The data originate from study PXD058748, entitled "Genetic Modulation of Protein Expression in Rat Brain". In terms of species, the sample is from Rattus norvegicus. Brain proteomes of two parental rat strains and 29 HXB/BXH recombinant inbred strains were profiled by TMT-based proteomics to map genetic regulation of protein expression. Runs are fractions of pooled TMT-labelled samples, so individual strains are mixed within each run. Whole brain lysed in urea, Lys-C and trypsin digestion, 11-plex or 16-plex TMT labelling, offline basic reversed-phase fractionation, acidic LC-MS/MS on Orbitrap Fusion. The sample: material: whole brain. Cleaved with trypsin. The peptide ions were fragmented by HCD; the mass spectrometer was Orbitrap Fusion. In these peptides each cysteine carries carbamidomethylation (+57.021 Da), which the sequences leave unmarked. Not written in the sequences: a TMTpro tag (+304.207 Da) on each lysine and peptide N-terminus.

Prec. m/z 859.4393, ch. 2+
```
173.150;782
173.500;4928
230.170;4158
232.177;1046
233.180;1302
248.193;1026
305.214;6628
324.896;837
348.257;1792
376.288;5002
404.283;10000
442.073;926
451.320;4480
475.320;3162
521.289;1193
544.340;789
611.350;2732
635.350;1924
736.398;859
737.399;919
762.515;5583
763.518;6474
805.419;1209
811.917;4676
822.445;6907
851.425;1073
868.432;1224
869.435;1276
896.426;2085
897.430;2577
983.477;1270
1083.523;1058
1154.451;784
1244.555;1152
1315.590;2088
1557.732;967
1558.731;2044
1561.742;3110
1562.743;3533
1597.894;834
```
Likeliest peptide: VACTCPNCK - firm, 99%
Formula: C58[13C]14H122N16[15N]4O21S3
Mass error: +2.0 ppm
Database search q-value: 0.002
Species: Rattus norvegicus
Annotation:
305.214 tag ion
376.288 a1+
404.283 b1+
451.320 y1+
475.320 b2+
611.350 y2+
635.350 b3+
736.398 b4+
805.419 y4-NH3+
822.445 y4+
868.432 a5+
869.435 a5+ 13C
896.426 b5+
1083.523 y6+